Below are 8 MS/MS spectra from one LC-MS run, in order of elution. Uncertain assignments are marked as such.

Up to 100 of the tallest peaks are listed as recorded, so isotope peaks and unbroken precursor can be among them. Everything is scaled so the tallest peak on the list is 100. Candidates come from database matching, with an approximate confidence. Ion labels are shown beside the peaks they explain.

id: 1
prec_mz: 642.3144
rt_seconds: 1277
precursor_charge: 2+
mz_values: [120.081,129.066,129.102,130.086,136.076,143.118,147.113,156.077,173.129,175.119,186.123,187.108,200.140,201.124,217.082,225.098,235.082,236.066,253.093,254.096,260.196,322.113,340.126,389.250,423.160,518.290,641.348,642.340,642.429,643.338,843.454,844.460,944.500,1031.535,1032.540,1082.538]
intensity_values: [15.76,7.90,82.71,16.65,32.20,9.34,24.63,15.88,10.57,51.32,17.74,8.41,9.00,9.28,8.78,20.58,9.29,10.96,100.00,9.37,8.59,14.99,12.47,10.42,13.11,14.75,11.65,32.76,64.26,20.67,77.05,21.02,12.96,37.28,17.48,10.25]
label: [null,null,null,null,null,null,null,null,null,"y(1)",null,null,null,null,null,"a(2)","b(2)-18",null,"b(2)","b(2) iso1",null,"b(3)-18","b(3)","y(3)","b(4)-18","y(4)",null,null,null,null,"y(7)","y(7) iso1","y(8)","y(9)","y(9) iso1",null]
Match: DHSTPVEETLR
Confidence: 99%
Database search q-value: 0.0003
Source protein: Aflatoxin B1 aldehyde reductase member 2 (Akr7a2, Q8CG76)
Location: 152-162
Observed mass: 1282.614 Da
Termini: one end was not made by the enzyme
Stretches of unproven order: D1-H2, P5-E7, T9-L10

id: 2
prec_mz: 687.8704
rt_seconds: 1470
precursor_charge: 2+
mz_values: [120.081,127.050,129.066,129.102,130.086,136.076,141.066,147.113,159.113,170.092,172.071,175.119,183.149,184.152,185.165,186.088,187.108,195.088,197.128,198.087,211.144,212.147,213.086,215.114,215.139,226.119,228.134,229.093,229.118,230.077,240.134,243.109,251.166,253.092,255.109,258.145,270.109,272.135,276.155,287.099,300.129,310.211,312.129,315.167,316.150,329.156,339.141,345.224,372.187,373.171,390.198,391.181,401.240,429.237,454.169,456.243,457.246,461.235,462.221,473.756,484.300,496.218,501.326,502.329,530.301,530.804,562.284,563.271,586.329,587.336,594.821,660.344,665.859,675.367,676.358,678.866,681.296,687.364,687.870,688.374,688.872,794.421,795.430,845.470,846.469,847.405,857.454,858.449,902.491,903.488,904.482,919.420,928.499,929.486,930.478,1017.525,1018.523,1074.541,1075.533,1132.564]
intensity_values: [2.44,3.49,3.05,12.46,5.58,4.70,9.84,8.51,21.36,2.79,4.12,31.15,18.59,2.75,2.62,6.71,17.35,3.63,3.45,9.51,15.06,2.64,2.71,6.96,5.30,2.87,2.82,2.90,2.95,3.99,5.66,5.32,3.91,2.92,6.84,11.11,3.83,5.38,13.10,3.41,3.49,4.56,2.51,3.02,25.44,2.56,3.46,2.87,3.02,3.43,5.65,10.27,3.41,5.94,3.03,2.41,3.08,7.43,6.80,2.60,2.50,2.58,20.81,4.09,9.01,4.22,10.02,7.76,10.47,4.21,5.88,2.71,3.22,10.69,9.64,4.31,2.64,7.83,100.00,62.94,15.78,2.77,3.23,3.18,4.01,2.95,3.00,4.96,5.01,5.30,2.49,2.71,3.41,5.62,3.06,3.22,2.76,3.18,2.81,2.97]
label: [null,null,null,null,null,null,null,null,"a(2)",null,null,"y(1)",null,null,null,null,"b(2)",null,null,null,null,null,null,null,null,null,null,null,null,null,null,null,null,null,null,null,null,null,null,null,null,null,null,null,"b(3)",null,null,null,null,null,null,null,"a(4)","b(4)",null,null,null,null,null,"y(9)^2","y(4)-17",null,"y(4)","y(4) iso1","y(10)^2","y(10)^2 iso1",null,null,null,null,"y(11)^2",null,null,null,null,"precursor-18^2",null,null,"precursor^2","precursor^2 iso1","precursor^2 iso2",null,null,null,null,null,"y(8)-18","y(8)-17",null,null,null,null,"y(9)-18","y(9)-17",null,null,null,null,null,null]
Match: SVEIAGTTDGIRR
Confidence: 85%
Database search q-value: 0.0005
Source protein: Long-chain-fatty-acid--CoA ligase 1 (Acsl1, P41216)
Location: 61-73
Observed mass: 1373.726 Da
Termini: one end was not made by the enzyme
Stretches of unproven order: S1-V2, A5-D9, G10-R12

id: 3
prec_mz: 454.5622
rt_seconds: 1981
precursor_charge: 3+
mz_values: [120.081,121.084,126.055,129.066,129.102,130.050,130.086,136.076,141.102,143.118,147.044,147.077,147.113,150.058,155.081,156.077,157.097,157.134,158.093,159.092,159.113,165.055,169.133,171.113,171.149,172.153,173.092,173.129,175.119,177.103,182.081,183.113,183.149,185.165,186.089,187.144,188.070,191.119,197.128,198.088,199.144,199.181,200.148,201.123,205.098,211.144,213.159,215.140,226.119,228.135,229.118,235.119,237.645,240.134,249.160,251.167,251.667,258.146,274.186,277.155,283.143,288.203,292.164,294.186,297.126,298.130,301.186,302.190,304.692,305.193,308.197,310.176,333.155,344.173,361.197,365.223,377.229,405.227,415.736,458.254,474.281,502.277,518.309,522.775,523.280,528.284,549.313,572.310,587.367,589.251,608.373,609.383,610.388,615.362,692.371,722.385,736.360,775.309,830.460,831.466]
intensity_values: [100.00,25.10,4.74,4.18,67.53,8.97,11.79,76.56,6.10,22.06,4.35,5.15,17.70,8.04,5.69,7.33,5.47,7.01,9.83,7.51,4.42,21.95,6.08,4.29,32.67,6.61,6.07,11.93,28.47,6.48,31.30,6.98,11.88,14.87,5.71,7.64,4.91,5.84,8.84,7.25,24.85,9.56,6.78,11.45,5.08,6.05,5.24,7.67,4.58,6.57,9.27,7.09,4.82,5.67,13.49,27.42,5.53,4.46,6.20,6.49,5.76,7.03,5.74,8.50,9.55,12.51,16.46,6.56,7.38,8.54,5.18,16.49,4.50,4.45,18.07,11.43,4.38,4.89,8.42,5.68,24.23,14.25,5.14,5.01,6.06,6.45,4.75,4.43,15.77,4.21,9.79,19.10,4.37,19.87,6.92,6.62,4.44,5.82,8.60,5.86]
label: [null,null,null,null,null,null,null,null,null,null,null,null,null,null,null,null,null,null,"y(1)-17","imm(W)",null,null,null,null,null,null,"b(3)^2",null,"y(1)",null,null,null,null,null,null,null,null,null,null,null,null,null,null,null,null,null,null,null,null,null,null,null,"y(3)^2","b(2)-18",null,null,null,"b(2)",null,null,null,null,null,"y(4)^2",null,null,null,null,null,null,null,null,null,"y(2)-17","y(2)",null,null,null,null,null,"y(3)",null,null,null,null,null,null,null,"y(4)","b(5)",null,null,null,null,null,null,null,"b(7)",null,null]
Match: KESEDGELLWR
Confidence: 90%
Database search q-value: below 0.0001
Source protein: Regulator of microtubule dynamics protein 1 (Rmdn1, Q9DCV4)
Location: 105-115
Observed mass: 1360.665 Da
Termini: one end was not made by the enzyme
Stretches of unproven order: K1-E2, E4-D5, G6-E7

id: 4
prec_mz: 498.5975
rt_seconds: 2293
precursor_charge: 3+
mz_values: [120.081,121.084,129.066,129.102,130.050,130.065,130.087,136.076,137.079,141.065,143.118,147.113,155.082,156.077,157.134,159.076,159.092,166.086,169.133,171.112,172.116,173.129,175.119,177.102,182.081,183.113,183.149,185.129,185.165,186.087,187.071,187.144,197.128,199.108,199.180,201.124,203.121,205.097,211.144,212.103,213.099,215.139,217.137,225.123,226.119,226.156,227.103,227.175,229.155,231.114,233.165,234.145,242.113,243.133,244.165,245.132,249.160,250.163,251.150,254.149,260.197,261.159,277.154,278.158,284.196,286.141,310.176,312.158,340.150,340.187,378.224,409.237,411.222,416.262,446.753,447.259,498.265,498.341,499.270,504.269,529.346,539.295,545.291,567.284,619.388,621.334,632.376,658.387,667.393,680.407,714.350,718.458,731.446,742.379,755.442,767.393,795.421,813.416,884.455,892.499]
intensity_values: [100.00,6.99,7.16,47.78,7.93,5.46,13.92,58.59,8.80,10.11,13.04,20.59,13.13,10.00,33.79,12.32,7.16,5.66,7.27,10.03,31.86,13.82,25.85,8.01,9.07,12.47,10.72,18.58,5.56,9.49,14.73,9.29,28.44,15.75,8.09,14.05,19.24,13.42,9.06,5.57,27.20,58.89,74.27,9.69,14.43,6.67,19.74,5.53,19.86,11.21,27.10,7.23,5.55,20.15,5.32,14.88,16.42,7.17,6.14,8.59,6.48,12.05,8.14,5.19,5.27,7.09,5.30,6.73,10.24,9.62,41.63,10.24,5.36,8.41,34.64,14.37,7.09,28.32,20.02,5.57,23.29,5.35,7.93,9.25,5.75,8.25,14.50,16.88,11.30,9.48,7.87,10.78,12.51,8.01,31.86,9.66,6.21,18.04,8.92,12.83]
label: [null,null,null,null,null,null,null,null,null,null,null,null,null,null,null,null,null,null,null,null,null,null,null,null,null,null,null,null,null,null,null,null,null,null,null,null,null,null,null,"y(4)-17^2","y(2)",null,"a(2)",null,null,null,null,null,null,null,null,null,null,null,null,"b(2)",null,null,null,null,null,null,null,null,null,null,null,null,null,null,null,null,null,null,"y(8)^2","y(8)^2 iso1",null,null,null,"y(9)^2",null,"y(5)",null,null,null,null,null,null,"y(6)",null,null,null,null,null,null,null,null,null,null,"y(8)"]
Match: MLEIDPQKVNIHG
Confidence: 80%
Observed mass: 1492.771 Da

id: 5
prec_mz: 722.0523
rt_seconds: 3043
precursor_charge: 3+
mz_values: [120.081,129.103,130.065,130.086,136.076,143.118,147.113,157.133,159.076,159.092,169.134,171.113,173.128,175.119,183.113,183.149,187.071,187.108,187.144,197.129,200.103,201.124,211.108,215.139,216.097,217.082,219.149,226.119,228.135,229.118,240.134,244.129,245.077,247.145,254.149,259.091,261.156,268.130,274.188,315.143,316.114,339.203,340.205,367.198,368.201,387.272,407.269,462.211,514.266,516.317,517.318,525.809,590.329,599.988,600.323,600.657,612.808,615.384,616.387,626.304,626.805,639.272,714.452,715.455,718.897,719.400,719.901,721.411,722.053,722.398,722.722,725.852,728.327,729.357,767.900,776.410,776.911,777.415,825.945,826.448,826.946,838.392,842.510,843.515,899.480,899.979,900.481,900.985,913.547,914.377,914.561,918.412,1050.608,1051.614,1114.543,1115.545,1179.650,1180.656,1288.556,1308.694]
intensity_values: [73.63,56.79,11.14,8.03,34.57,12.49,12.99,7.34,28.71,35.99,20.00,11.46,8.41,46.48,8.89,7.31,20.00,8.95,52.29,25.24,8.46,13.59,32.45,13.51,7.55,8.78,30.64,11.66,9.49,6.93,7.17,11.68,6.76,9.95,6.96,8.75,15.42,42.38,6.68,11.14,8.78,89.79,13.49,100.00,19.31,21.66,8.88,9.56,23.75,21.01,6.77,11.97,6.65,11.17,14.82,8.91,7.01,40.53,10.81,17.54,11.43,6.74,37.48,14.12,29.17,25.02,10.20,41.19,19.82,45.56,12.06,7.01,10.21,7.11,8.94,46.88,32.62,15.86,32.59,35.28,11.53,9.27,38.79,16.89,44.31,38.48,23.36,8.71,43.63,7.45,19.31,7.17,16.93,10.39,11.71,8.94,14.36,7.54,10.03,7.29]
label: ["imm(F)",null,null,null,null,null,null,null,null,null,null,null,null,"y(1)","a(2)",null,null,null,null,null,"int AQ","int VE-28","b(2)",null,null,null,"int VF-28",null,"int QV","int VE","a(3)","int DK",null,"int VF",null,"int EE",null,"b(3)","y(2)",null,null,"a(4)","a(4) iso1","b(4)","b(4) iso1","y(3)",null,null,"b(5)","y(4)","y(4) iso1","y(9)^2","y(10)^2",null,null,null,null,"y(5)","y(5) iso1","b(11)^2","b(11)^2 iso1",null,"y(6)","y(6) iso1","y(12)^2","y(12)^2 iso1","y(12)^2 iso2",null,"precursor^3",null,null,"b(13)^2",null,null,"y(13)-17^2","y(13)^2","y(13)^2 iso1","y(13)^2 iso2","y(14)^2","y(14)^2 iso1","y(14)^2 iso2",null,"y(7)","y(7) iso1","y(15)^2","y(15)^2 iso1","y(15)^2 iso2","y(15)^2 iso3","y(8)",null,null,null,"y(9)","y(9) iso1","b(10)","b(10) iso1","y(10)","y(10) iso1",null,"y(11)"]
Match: IN(-17.03)GVFVDKEEHAQVVELVR
Confidence: 65%
Observed mass: 2163.135 Da

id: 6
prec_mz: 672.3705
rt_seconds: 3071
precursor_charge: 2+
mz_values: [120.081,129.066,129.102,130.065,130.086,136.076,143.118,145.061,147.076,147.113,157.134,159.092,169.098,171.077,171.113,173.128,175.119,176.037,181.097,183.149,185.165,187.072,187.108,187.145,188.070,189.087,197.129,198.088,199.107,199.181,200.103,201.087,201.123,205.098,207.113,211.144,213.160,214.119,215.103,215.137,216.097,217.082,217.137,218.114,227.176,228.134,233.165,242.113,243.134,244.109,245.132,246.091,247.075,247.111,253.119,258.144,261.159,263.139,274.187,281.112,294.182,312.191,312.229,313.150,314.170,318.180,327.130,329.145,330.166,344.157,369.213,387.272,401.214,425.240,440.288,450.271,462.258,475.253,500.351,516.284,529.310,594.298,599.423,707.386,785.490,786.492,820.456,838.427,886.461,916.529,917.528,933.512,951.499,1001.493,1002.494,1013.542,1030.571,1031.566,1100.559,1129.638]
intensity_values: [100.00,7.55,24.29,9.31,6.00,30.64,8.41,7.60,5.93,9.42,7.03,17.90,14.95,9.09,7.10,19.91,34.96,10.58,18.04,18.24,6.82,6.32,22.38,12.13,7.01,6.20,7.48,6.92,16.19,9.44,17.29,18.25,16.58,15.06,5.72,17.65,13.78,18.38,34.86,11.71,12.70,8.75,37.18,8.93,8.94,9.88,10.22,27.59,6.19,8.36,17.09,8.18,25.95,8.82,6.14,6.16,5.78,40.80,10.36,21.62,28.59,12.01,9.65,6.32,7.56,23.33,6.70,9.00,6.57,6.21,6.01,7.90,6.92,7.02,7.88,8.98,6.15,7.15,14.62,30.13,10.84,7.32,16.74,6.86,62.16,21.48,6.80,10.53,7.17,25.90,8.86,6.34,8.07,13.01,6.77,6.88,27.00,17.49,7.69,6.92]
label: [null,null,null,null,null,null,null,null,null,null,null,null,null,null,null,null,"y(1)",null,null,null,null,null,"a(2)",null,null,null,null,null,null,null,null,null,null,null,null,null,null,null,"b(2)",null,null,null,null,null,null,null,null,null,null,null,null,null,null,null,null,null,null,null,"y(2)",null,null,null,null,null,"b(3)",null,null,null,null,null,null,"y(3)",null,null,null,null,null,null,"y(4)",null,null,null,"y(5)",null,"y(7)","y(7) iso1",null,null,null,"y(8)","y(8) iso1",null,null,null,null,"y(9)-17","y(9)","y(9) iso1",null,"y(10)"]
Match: VDVNMGEVLLVR
Confidence: 99%
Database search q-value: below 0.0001
Source protein: Dihydrolipoyllysine-residue acetyltransferase component of pyruvate dehydrogenase complex, mitochondrial (Dlat, Q8BMF4)
Location: 445-456
Observed mass: 1342.726 Da
Termini: one end was not made by the enzyme
Stretches of unproven order: V1-D2, G6-E7

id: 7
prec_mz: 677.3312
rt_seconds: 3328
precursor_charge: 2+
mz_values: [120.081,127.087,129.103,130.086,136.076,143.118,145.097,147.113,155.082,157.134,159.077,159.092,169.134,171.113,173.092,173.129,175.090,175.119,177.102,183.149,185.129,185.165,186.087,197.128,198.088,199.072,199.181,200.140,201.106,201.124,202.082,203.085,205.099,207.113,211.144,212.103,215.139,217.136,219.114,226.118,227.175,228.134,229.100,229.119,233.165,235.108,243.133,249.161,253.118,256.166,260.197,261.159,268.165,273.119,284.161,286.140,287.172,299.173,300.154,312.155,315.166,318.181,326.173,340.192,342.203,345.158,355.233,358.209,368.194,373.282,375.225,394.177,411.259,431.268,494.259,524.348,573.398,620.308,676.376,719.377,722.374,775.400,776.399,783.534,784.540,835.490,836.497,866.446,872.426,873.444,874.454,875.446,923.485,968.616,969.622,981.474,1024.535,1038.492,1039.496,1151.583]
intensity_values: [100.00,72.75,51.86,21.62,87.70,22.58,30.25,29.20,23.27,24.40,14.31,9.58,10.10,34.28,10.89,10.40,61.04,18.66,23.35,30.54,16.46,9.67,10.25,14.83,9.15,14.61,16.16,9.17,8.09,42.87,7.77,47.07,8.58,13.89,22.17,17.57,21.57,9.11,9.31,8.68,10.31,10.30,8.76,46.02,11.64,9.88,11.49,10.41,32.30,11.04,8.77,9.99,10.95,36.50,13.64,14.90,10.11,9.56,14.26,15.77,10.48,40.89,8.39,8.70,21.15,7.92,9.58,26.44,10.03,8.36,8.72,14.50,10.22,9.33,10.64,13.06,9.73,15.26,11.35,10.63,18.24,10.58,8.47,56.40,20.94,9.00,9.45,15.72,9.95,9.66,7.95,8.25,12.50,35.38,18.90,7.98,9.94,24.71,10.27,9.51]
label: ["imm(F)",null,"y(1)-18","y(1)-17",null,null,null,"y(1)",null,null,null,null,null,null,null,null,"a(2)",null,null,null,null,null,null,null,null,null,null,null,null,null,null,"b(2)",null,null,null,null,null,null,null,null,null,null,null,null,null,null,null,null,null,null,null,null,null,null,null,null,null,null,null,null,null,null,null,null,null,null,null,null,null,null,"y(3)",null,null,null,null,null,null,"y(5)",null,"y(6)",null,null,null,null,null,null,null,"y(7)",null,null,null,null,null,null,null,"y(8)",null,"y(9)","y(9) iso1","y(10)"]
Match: AMLGDFVNMVEK
Confidence: 98%
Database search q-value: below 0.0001
Source protein: 60 kDa heat shock protein, mitochondrial (Hspd1, P63038)
Location: 505-516
Observed mass: 1352.648 Da
Termini: one end was not made by the enzyme
Stretches of unproven order: A1-M2, N8-M9, V10-E11

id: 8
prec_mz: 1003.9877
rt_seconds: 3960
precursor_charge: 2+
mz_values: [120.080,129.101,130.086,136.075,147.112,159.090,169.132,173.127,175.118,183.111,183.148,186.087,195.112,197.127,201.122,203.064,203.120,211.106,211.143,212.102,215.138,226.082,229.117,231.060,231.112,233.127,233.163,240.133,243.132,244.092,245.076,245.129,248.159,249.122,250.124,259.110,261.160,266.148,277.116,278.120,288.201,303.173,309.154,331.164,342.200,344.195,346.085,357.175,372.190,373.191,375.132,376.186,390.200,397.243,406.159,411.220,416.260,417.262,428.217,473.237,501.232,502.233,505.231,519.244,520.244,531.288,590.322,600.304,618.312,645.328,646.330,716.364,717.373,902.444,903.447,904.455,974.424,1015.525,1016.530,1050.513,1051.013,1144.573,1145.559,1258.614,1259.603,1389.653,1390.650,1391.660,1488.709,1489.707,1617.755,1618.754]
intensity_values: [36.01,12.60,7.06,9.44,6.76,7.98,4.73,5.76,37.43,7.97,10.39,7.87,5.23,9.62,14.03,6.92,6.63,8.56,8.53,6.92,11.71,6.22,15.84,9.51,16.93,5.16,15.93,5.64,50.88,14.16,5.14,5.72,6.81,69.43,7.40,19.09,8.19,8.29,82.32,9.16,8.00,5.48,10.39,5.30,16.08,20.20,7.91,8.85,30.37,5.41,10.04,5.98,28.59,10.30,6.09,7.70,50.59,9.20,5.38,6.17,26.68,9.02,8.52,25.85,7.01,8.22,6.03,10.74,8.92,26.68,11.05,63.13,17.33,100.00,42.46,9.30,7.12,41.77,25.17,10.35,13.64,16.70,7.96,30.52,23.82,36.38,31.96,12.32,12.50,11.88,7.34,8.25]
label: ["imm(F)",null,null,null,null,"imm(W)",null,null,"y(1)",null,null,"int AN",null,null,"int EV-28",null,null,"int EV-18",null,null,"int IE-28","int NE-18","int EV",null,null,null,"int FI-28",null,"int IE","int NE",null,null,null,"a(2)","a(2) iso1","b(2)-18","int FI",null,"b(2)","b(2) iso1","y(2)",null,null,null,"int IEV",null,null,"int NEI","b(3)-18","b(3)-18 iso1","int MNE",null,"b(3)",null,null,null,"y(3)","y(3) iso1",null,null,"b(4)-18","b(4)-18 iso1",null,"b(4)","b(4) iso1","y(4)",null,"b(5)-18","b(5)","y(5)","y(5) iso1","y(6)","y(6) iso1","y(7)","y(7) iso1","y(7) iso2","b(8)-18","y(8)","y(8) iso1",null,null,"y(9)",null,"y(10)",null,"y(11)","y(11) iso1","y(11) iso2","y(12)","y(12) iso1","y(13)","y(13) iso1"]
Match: EFIEVMNEIWANDQIR
Confidence: 99%
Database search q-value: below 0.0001
Source protein: Trifunctional enzyme subunit alpha, mitochondrial (Hadha, Q8BMS1)
Location: 71-86
Observed mass: 2005.961 Da
Termini: one end was not made by the enzyme
Stretches of unproven order: E1-F2

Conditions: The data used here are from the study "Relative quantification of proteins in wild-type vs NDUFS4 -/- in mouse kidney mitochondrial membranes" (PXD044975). This one is from Mus musculus. Sample details: material: kidney mitochondrial membranes; genotype: Ndufs4 knockout (-/-); health: Leigh syndrome model; time: age 4-5 weeks. The peptides come from proteins digested with trypsin. Instrument used: Q Exactive HF. Fragmentation used: HCD.